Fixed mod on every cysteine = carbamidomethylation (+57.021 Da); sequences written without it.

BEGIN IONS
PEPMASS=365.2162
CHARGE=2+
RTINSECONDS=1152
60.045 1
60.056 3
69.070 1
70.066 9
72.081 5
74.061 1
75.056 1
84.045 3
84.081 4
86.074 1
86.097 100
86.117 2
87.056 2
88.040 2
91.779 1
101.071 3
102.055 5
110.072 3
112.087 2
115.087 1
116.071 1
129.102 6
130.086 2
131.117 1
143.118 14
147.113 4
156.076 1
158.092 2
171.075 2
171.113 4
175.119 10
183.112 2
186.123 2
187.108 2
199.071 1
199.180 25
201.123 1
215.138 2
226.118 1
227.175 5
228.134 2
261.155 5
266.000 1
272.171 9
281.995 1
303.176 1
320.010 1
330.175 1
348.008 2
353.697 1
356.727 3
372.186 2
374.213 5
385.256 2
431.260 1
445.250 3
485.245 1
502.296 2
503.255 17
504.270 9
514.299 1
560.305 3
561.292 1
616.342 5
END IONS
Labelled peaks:
y1	175.12
y3	303.18
y4	374.21
y5	503.26
y6	616.34
b2	227.18
y1-NH3	158.09
y5-H2O	485.25
a2	199.18
E-H2O immonium	84.05
L/I immonium	86.10
E immonium	102.06
R-NH3 immonium	112.09
Call: LLEAAGR, 95%
Mods: none; Theoretical neutral mass: 728.4181 Da; Explained intensity: 57%; Backbone bonds with an ion: 5 of 6; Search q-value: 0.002; Species: Mus musculus

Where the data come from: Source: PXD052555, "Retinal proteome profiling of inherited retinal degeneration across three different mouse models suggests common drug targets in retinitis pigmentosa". Source organism: Mus musculus. Sample conditions: material: retina; genotype: wild type; health: healthy; time: postnatal day 38; setting: dark rearing to postnatal day 28, then cyclic light rearing for 9 days; sex: male. Peptides were generated by digestion with trypsin. Acquired on Q Exactive with HCD.